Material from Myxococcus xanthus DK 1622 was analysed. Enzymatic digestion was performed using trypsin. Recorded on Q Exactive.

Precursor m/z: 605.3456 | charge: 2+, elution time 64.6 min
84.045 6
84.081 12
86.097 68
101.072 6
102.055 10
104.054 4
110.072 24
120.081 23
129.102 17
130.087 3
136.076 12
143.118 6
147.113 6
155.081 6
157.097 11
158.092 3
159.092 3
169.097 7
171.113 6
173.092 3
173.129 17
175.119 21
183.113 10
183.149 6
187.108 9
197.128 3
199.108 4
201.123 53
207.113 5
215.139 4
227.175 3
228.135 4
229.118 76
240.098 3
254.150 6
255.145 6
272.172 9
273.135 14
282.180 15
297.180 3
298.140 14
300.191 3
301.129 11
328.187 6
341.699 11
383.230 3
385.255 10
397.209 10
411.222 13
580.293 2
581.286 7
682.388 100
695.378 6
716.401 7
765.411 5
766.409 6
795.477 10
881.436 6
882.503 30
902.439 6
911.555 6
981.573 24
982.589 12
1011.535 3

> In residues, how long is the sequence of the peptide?
Residue count: 11.

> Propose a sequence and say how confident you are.
  VEVSLPAELPR (confidence 99%)

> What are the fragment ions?
84.045 is imm(E-H2O) | 86.097 is imm(L/I) | 102.055 is imm(E) | 158.092 is y1-NH3 | 169.097 is int. PA | 175.119 is y1 | 187.108 is int. VS | 201.123 is a2 | 229.118 is b2 | 255.145 is y2-NH3 | 272.172 is y2 | 282.180 is int. LPA | 298.140 is int. PAE | 300.191 is a3 | 328.187 is b3 | 341.699 is y6²⁺ | 385.255 is y3 | 397.209 is b4-H2O | 411.222 is int. LPAE | 682.388 is y6 | 795.477 is y7 | 882.503 is y8 | 981.573 is y9